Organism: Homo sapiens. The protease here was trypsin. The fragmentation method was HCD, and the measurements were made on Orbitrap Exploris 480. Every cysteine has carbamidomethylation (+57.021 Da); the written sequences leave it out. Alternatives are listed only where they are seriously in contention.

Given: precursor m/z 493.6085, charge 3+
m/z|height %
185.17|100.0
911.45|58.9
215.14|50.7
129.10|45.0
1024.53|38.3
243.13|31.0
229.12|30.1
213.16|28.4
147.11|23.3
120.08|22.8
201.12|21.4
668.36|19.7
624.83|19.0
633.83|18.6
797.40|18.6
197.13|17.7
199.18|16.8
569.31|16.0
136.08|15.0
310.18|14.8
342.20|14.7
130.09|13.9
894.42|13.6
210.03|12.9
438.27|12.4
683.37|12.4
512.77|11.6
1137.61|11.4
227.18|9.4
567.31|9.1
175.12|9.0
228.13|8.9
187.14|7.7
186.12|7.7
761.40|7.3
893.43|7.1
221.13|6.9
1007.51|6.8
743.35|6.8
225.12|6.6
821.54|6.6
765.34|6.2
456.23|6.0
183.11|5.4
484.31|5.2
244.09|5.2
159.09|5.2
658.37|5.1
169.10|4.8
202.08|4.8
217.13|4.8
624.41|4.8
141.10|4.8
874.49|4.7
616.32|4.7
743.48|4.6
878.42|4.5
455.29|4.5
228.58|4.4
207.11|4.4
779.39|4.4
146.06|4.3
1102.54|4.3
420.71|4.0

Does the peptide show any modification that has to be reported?
Negative.

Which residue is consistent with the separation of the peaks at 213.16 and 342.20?
It works out to 129.04, which fits glutamate (E) (residue mass 129.04).

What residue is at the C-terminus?
Lysine, i.e. K.

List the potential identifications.
IVELLNETEKYK - 0.99

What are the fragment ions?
{"147.11": "y1", "310.18": "y2", "438.27": "y3", "567.31": "y4", "668.36": "y5", "797.40": "y6", "911.45": "y7", "456.23": "y7++", "1024.53": "y8", "512.77": "y8++", "1137.61": "y9", "569.31": "y9++", "633.83": "y10++", "683.37": "y11++", "213.16": "b2", "342.20": "b3", "455.29": "b4", "129.10": "y1-H2O", "130.09": "y1-NH3", "779.39": "y6-H2O", "893.43": "y7-H2O", "894.42": "y7-NH3", "1007.51": "y8-NH3", "624.83": "y10-H2O++", "185.17": "a2", "199.18": "internal-LL-CO", "201.12": "internal-VE-CO", "215.14": "internal-EL-CO", "225.12": "internal-EL-H2O", "227.18": "internal-LL", "228.13": "internal-LN", "229.12": "internal-VE", "243.13": "internal-EL", "244.09": "internal-NE", "136.08": "immonium Y"}

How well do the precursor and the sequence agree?
The theoretical m/z is 493.6082, which gives an error of +0.6 ppm.

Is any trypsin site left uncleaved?
Missed sites: 1, after K10.

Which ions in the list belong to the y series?
y1, y2, y3, y4, y5, y6, y7, y8, y9, y10 and y11.

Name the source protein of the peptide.
A-kinase anchor protein 9 (AKAP9, Q99996), residues 3359 to 3370.